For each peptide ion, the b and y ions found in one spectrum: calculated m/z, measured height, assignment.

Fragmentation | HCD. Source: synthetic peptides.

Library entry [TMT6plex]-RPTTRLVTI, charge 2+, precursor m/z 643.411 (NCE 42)
132.102|130 <y1> / 233.150|440 <y2> / 351.729|20 <y6++> / 386.271|719 <b1> / 421.264|509 <b5++> /
450.779|20 <y8++> / 477.806|120 <b6++> / 483.324|30 <b2> / 527.340|220 <b7++> / 577.864|270 <b8++> /
584.372|60 <b3> / 601.403|60 <y5> / 685.419|70 <b4> / 702.451|110 <y6> / 803.499|30 <y7> /
900.551|999 <y8>

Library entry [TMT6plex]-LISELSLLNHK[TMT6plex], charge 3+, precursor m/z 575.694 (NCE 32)
257.171|599 <y2++> / 314.192|466 <y3++> / 343.254|133 <b1> / 370.734|300 <y4++> / 376.276|999 <y1> /
427.276|133 <y5++> / 456.338|133 <b2> / 470.793|133 <y6++> / 513.335|799 <y2> / 527.335|100 <y7++> /
543.370|133 <b3> / 627.378|999 <y3> / 672.413|533 <b4> / 675.403|67 <b10++> / 691.914|67 <y10++> /
740.462|366 <y4> / 785.497|500 <b5> / 853.546|67 <y5> / 872.529|799 <b6> / 940.578|67 <y6> /
985.613|433 <b7> / 1098.697|233 <b8> / 1212.740|200 <b9>

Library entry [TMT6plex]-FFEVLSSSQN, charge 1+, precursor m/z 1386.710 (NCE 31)
377.239|230 <b1> / 524.307|200 <b2> / 653.350|979 <b3> / 752.418|999 <b4> / 865.502|759 <b5> /
952.534|450 <b6> / 1039.566|160 <b7> / 1126.598|110 <b8> / 1254.657|130 <b9>